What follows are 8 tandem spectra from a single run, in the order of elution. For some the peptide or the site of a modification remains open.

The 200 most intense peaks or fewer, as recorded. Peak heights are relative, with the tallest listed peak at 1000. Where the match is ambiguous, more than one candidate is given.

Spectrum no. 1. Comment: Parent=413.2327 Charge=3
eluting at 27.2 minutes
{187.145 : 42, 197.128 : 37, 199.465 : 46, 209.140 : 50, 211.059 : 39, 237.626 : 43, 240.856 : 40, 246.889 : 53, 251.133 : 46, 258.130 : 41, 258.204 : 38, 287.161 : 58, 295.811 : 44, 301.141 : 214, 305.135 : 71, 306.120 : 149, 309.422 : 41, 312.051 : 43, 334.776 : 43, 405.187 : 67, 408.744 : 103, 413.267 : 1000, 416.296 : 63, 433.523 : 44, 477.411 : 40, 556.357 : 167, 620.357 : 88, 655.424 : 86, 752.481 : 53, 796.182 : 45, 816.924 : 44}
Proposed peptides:
1. QGHVPVGM[Oxidation]LKR | leaning, 75%
Neutral mass: 1236.676 Da
Ions assigned:
251.133	b5-H2O++
305.135	b3-H2O
306.120	b3-NH3
405.187	b4-NH3
408.744	y7++
416.296	y3
556.357	y5-CH4SO
620.357	y5
655.424	y6-CH4SO
752.481	y7-CH4SO

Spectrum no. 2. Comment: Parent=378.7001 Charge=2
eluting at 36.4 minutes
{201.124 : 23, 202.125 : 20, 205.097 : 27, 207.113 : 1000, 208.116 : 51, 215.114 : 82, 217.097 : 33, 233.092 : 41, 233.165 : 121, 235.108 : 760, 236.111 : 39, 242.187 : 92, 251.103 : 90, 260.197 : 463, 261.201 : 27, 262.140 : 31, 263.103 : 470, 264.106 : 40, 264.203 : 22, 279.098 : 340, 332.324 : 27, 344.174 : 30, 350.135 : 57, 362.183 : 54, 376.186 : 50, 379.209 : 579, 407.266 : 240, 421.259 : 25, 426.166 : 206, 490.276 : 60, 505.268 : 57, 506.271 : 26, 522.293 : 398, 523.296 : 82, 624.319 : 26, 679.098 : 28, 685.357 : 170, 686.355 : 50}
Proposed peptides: no reliable match
Neutral mass: 755.386 Da

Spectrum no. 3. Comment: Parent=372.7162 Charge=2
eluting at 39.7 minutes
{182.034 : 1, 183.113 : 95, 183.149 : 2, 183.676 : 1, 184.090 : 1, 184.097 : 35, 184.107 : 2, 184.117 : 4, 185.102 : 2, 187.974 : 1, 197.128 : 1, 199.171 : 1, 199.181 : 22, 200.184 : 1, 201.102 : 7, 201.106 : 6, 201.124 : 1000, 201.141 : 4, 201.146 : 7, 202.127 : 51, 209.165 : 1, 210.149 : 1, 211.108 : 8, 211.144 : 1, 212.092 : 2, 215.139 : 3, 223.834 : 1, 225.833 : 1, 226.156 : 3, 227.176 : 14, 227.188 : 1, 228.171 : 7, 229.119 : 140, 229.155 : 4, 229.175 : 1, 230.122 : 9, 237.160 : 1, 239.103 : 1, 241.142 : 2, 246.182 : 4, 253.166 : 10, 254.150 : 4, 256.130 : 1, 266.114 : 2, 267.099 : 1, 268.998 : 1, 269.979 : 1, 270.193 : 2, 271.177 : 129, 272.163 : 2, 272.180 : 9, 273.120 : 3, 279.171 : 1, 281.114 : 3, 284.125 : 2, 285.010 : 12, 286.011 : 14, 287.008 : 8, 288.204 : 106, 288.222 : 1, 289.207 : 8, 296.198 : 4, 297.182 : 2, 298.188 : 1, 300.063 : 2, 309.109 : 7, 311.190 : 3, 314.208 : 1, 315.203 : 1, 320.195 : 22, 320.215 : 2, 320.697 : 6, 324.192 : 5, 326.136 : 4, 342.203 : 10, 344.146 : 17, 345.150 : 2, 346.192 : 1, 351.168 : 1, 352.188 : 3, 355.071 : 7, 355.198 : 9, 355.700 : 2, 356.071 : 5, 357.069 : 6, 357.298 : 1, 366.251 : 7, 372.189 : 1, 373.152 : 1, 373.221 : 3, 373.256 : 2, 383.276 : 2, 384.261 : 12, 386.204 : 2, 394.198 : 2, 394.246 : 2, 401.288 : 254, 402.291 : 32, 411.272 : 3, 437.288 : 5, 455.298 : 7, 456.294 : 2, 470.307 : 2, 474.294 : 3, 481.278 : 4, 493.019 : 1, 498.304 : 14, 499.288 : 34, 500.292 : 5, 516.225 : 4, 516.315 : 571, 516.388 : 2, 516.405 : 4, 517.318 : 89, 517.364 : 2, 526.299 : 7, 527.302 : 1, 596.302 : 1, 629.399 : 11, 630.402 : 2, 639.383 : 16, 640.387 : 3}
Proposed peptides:
1. DLAAQVK | doubtful, 35%
Neutral mass: 743.418 Da
Ions assigned:
201.124	a2
202.127	a2 13C
211.108	b2-H2O
228.171	y2-H2O
229.119	b2
229.155	y2-NH3
229.175	y2-H2O 13C
230.122	b2 13C
246.182	y2
272.163	a3
315.203	y6++
499.288	y5-NH3
500.292	y5-NH3 13C
516.315	y5
517.318	y5 13C
629.399	y6
630.402	y6 13C

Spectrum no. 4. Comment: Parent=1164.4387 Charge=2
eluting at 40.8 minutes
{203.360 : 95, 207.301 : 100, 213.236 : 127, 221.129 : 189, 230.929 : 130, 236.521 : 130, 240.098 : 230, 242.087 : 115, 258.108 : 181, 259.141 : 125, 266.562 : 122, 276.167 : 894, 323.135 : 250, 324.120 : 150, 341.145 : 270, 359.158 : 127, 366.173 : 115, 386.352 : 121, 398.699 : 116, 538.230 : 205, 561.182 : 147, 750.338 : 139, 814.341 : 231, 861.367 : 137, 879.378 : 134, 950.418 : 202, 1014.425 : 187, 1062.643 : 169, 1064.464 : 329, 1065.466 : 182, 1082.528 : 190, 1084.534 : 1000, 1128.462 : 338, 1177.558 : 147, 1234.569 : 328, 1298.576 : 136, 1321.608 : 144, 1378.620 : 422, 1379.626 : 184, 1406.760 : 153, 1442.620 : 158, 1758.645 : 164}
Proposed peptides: no confident match
Neutral mass: 2326.863 Da

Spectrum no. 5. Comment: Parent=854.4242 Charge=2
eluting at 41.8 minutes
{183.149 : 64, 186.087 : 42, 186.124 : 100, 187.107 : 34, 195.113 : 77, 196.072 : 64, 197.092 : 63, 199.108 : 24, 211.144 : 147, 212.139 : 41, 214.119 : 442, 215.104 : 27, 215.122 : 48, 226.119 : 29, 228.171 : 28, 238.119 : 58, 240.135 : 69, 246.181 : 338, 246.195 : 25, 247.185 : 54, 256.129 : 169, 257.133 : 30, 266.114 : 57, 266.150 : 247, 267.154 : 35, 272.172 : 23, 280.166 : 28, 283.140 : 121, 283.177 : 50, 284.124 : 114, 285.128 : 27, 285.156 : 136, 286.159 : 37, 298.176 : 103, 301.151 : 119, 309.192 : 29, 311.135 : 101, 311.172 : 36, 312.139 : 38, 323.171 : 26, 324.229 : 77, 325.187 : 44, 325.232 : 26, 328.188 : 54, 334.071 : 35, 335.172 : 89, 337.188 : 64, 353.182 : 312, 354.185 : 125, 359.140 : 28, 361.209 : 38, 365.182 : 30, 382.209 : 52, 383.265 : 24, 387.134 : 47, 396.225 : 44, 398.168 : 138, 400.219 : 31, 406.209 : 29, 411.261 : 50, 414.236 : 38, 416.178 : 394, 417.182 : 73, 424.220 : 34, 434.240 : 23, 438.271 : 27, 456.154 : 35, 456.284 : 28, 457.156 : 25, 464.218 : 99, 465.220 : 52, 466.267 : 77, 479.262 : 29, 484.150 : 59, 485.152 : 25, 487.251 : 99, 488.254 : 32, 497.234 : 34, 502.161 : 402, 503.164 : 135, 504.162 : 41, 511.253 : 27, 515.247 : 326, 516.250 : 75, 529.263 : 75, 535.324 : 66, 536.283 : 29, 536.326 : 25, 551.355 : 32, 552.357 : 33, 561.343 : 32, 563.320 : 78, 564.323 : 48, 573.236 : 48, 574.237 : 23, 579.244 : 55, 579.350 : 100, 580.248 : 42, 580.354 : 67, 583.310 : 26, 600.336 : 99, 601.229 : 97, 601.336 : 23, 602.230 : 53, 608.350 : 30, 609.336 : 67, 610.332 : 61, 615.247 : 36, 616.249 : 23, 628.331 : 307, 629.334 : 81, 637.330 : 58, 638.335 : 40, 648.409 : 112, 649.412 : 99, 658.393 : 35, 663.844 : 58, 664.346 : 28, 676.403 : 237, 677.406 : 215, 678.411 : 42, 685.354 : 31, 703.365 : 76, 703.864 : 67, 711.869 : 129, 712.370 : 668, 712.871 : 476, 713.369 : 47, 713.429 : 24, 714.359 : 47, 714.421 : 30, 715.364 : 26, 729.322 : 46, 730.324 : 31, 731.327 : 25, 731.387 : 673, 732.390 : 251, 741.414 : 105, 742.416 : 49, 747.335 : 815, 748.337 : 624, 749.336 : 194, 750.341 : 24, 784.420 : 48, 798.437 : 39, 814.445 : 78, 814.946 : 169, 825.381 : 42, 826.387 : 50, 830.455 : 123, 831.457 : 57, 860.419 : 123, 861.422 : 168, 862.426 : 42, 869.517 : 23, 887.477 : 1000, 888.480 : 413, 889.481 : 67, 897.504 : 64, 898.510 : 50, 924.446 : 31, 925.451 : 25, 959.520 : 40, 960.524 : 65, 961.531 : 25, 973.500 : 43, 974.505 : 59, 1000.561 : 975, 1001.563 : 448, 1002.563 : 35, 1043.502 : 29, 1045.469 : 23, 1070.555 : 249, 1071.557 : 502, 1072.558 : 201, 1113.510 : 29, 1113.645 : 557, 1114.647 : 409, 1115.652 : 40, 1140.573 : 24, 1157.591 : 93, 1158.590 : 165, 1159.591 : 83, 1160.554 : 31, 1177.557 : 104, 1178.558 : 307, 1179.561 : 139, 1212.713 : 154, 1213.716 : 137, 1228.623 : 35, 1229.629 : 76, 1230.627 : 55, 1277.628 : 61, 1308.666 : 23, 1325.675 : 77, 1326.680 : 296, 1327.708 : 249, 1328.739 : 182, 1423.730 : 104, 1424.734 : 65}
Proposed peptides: no confident match
Neutral mass: 1706.834 Da

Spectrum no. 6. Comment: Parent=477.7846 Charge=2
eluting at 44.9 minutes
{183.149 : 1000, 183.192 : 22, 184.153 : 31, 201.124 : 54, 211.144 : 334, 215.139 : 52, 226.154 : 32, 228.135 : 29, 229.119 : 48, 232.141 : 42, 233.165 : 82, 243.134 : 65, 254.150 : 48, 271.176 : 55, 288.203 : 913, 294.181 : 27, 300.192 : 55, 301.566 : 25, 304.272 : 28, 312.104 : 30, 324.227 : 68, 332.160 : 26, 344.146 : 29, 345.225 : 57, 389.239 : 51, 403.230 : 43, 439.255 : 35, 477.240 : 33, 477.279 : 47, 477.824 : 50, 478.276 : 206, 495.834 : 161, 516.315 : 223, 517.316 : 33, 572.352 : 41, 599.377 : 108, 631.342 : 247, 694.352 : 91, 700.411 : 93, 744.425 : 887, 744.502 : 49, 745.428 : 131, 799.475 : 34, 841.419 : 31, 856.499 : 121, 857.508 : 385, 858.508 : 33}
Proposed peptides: none found
Neutral mass: 953.555 Da

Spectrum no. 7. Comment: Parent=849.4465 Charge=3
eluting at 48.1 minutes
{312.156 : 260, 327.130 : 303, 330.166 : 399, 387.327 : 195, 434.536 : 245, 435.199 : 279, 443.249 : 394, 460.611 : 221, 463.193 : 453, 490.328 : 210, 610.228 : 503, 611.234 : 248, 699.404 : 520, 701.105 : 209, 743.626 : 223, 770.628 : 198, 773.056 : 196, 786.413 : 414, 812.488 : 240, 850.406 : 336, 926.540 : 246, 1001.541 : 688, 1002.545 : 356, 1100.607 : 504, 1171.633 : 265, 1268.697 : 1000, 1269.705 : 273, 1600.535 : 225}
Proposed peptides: no peptide assigned
Neutral mass: 2545.318 Da

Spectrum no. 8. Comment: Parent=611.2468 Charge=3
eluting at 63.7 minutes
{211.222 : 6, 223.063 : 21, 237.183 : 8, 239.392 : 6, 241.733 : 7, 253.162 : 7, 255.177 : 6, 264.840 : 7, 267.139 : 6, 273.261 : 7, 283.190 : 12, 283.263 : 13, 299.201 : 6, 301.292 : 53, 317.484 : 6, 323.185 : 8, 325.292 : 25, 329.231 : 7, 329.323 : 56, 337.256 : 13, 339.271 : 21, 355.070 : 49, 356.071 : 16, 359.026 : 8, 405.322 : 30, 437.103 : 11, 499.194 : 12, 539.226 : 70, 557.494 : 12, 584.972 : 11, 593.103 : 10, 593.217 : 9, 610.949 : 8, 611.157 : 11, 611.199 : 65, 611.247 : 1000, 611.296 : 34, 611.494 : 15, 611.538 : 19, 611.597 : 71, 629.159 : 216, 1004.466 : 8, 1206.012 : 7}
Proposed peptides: none found
Neutral mass: 1830.719 Da

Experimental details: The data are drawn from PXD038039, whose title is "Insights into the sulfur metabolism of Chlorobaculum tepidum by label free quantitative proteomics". The biological source of the sample is Chlorobaculum tepidum TLS. Conditions of this sample: material: extracellular sulfur globules; time: 40 hours post incubation. Digestion was done with trypsin. Acquired with HCD fragmentation.